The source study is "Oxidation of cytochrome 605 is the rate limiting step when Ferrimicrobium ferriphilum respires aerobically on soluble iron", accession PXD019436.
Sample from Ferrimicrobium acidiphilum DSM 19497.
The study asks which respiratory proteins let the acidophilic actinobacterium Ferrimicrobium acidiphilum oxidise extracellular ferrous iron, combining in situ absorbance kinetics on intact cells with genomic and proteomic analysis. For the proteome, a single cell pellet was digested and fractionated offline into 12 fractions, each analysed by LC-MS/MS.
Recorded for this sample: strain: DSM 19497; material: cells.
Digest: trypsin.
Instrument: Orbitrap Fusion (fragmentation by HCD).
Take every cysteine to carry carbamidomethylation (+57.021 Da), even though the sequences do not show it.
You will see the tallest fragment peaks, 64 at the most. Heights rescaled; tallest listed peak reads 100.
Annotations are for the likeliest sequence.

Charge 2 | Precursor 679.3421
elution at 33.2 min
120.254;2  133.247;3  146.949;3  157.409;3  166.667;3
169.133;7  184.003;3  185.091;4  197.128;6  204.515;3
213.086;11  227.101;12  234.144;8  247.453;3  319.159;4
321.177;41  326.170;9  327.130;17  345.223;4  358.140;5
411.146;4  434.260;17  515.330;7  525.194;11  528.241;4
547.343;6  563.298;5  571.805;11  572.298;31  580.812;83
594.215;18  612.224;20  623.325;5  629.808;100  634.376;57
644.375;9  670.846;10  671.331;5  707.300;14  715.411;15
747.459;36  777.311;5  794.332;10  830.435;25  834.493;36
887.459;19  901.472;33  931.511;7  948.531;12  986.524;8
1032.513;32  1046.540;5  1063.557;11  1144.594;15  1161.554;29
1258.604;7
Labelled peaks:
345.223 y3
515.330 y5
644.375 y6
715.411 y7
830.435 y8
901.472 y9
1032.513 y10
1161.554 y11
1258.604 y12
629.808 y12++
197.128 b2
326.170 b3
169.133 a2
358.140 int. PQ[Deamidated]M
Possible identities:
1. VPQ[Deamidated]MADAEAVLGR (0.99)
Chemical formula: C57H96N16O20S
Precursor error: -0.8 ppm
Intensity explained: 33%
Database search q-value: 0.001
Protein: Hydroxymethylglutaryl-CoA lyase YngG (yngG2, A0A0D8FUS3)
Location: 55-67
Residues the ladder does not order: A9-V10, L11-R13